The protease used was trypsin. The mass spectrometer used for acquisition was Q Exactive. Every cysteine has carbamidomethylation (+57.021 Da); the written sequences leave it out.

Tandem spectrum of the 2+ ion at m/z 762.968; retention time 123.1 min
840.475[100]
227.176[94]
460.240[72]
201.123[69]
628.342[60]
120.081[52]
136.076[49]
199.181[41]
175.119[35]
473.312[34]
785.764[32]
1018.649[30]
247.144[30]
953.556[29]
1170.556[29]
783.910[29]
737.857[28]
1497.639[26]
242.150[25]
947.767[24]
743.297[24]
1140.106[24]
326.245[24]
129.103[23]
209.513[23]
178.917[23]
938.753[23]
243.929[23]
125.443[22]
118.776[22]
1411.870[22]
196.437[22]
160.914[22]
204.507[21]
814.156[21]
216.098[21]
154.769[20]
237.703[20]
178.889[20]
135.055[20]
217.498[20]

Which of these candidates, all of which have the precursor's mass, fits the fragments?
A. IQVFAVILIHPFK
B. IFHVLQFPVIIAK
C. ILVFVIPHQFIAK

The answer is ILVFVIPHQFIAK, option C.

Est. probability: 0.99
Fragment annotation: 120.081 [Imm-F]; 129.103 [y1-18]; 199.181 [a2]; 201.123 [y2-17]; 227.176 [b2]; 326.245 [b3]; 473.312 [b4]; 840.475 [y7]; 953.556 [y8]